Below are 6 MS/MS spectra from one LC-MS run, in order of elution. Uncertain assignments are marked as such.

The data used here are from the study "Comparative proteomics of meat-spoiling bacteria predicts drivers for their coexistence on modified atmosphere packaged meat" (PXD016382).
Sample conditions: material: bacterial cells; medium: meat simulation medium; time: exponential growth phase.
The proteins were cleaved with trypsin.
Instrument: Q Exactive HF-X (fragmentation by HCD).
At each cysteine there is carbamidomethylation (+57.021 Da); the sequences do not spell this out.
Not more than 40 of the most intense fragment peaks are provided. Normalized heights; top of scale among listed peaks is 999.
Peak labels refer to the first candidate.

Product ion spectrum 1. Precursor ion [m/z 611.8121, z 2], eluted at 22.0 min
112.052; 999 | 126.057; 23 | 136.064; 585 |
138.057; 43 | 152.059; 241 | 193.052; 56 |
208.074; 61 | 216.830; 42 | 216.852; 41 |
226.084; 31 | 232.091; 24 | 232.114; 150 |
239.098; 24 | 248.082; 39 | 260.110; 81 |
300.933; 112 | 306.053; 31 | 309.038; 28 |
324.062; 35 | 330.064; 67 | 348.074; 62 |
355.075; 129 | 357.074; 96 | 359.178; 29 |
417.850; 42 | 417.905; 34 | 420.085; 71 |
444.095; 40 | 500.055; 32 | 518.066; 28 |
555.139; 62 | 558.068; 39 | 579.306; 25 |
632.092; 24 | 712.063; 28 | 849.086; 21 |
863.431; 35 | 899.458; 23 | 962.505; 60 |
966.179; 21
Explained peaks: no assignments
Interpretation: none found

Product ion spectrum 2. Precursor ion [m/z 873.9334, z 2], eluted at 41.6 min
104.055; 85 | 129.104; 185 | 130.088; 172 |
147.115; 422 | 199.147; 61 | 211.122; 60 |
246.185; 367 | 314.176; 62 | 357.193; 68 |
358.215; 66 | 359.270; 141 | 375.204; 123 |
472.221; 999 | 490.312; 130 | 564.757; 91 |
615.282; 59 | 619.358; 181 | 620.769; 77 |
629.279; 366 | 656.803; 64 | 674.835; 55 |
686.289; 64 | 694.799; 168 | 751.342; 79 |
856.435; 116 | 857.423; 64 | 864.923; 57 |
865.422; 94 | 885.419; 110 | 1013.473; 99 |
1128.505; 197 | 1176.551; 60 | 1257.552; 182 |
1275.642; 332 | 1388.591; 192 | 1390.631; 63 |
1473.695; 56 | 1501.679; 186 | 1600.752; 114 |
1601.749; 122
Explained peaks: 147.115 is y1, 246.185 is y2, 359.270 is y3, 490.312 is y4, 619.358 is y5, 1275.642 is y11, 357.193 is b3, 472.221 is b4, 885.419 is b8, 1013.473 is b9, 1128.505 is b10, 564.757 is b10²⁺, 1257.552 is b11, 629.279 is b11²⁺, 1388.591 is b12, 694.799 is b12²⁺, 1501.679 is b13, 751.342 is b13²⁺, 1600.752 is b14, 129.104 is y1-H2O, 130.088 is y1-NH3, 211.122 is b2-NH3, 620.769 is b11-NH3²⁺, 686.289 is b12-NH3²⁺, 857.423 is a8, 864.923 is p-H2O²⁺, 865.422 is p-NH3²⁺, 104.055 is immonium M, 1601.749 is b14+i
Interpretation: AREN[Deamidated]GENIQDEMLVK
Confidence: 99%
Next best: -
Precursor error: +15.4 ppm
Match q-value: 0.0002
Protein: ATP synthase subunit b (atpF, A0AAW9JYK0)

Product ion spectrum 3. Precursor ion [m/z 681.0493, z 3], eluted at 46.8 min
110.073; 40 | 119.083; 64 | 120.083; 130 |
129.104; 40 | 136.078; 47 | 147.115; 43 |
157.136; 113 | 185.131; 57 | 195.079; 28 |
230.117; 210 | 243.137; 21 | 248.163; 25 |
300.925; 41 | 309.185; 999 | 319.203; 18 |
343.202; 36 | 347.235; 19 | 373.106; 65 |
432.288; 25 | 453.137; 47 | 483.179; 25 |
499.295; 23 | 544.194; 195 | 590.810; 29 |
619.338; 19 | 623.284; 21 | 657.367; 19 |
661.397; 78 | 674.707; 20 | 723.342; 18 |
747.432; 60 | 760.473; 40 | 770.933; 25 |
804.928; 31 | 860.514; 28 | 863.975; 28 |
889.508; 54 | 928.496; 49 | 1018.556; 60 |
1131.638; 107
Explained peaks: 147.115 is y1, 248.163 is y2, 319.203 is y3, 432.288 is y4, 747.432 is y7, 860.514 is y8, 499.295 is y9²⁺, 770.933 is y14²⁺, 863.975 is y16²⁺, 928.496 is y17²⁺, 619.338 is y17³⁺, 185.131 is b2, 590.810 is b11²⁺, 804.928 is b15²⁺, 129.104 is y1-H2O, 157.136 is a2, 674.707 is p-H2O³⁺, 110.073 is immonium H
Interpretation: AIESVKNDVSHLSIDIATK as its M+1 isotope
Confidence: 99%
Next best: -
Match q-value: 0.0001
Protein: ATP synthase subunit b (atpF, A0AAW9JYK0)

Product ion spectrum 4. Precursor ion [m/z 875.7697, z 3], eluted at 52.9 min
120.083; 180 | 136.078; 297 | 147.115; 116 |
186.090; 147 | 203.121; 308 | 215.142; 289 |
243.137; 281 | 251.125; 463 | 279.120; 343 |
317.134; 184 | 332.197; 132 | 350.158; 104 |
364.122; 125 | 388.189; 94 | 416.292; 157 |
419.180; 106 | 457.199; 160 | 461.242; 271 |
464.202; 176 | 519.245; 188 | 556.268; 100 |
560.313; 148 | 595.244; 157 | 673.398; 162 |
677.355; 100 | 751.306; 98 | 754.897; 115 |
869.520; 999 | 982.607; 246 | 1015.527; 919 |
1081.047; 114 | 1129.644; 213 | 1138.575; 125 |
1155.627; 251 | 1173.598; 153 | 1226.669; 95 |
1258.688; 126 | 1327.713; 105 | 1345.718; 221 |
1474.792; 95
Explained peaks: 147.115 is y1, 416.292 is y4, 1155.627 is y11, 1226.669 is y12, 1327.713 is y13, 1474.792 is y14, 1015.527 is y19²⁺, 1081.047 is y20²⁺, 1173.598 is y22²⁺, 279.120 is b2, 350.158 is b3, 464.202 is b4, 595.244 is b5, 251.125 is a2, 317.134 is internal MAN, 457.199 is internal PTEE, 556.268 is internal PTEEV, 120.083 is immonium F
Interpretation: FMANMPTEEVFTAPDANRADGVIK as its M+1 isotope
Confidence: 90%
Next best: -
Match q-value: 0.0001
Protein: Aminopeptidase (RAK27_08265, A0AAW9JPS3)

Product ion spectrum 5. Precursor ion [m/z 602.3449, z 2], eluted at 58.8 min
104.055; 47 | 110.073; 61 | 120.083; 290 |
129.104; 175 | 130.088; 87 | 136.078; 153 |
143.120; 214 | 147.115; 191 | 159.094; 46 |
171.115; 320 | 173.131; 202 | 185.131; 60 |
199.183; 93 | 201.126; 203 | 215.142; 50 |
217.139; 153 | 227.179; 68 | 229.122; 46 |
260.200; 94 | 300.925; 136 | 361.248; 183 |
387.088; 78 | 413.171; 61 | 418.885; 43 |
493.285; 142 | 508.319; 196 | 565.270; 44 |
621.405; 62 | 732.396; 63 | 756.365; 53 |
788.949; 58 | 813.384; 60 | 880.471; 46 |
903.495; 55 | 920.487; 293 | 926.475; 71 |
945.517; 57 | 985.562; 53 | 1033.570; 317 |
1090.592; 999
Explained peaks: 147.115 is y1, 260.200 is y2, 361.248 is y3, 508.319 is y4, 621.405 is y5, 920.487 is y8, 1033.570 is y9, 1090.592 is y10, 171.115 is b2, 129.104 is y1-H2O, 130.088 is y1-NH3, 565.270 is b6-H2O, 926.475 is b9-H2O, 143.120 is a2, 173.131 is internal SI-CO, 201.126 is internal SI, 215.142 is internal TI, 413.171 is internal LN[Ammonia-loss]DS, 120.083 is immonium F
Interpretation: IGLN[Ammonia-loss]DSIFTIK
Confidence: 70%
Next best: -

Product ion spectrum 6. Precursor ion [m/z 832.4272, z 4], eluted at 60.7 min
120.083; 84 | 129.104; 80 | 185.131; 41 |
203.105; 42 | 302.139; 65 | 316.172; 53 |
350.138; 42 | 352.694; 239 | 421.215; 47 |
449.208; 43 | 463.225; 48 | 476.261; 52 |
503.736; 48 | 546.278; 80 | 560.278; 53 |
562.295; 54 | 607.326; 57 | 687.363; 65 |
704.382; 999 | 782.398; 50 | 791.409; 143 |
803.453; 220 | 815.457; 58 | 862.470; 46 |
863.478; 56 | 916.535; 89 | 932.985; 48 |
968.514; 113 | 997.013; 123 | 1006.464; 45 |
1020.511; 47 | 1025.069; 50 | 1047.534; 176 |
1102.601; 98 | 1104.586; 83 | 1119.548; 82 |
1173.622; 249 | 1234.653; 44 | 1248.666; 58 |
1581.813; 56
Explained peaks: 815.457 is y7, 1173.622 is y10, 932.985 is y16²⁺, 997.013 is y18²⁺, 1047.534 is y19²⁺, 203.105 is b2, 1006.464 is b9, 503.736 is b9²⁺, 1119.548 is b10, 560.278 is b10²⁺, 449.208 is internal DYVA, 120.083 is immonium F
Interpretation: TTDM[Oxidation]DKIQGLITGADDYVAKPFNPLEVMAR as its M+1 isotope
Confidence: 90%
Next best: -
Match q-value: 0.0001